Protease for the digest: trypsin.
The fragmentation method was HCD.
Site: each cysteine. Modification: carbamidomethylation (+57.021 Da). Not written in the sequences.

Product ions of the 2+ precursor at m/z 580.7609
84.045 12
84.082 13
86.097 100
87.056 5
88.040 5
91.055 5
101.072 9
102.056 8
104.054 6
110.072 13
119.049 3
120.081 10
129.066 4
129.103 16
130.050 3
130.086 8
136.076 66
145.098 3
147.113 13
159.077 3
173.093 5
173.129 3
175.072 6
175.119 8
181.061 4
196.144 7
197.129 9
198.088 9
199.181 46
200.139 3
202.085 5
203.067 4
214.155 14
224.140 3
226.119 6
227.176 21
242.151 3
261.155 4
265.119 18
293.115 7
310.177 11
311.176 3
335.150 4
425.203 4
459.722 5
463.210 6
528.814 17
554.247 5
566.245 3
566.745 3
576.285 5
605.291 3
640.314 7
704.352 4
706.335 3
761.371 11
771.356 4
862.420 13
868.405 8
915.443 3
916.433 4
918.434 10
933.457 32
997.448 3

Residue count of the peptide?
It has 9 residues.

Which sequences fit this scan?
YENSIEDYK 99%

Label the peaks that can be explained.
imm E-H2O 84.045
imm K-NH3 84.082
imm L/I 86.097
imm N 87.056
imm D 88.040
imm E 102.056
y1-H2O 129.103
y1-NH3 130.086
imm Y 136.076
y1 147.113
a2 265.119
b2 293.115
y2 310.177
y3 425.203
y4 554.247
y7 868.405
y8 997.448
Likely also present: LIATGQLQCR (2+), giving y1 175.119, b2 227.176, y2 335.150, y3 463.210, y5 704.352, y6 761.371, y7 862.420, y8 933.457